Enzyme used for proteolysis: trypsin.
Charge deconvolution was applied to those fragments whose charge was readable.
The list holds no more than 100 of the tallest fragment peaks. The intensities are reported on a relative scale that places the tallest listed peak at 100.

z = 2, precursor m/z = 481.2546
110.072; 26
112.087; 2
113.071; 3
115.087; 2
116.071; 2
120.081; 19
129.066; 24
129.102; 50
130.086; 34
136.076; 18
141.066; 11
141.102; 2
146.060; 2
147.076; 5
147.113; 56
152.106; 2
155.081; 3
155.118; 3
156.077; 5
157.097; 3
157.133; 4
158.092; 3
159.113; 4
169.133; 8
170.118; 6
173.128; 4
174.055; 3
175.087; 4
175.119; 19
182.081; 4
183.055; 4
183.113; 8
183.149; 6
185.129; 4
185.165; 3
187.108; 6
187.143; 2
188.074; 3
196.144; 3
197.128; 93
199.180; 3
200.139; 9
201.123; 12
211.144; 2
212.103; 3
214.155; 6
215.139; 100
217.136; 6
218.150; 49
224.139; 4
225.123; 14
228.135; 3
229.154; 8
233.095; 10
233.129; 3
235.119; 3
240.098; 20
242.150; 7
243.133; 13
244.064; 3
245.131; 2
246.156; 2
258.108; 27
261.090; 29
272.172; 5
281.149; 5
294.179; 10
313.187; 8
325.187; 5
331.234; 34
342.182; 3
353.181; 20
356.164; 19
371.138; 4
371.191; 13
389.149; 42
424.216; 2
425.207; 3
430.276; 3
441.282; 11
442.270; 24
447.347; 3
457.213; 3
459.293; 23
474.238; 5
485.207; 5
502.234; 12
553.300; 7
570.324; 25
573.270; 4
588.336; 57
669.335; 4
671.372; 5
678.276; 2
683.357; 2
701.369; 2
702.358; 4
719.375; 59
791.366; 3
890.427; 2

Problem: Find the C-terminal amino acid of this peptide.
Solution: Lysine [K].

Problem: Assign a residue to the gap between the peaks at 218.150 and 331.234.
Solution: The spacing comes out at 113.084. That corresponds to leucine or isoleucine (L/I), residue mass 113.084.

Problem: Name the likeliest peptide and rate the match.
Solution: ELMEQLAK, probability 0.99

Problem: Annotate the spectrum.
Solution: 147.11 (y1) | 218.15 (y2) | 331.23 (y3) | 459.29 (y4) | 588.34 (y5) | 719.38 (y6) | 243.13 (b2) | 129.10 (y1-H2O) | 130.09 (y1-NH3) | 200.14 (y2-H2O) | 201.12 (y2-NH3) | 441.28 (y4-H2O) | 442.27 (y4-NH3) | 570.32 (y5-H2O) | 701.37 (y6-H2O) | 225.12 (b2-H2O) | 356.16 (b3-H2O) | 485.21 (b4-H2O) | 215.14 (a2) | 157.13 (internal-LA-CO) | 185.13 (internal-LA) | 214.16 (internal-QL-CO) | 217.14 (internal-LM-CO) | 233.10 (internal-ME-CO) | 240.10 (internal-EQ-H2O) | 242.15 (internal-QL) | 245.13 (internal-LM) | 258.11 (internal-EQ) | 261.09 (internal-ME) | 313.19 (internal-QLA) | 353.18 (internal-EQL-H2O) | 371.14 (internal-MEQ-H2O) | 371.19 (internal-EQL) | 389.15 (internal-MEQ) | 502.23 (internal-LMEQ)

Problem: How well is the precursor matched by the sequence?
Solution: Expected m/z 481.2548; deviation -0.4 ppm.

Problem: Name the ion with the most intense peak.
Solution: m/z 215.139 is assigned as a2, that is, the first 2 residues (EL), charge 1+, minus CO.

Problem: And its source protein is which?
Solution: Charged multivesicular body protein 2b (Vps2B, A0A1V0JHV0, Spodoptera frugiperda), residues 200 to 207; the same sequence is also encoded elsewhere (other genes: 2).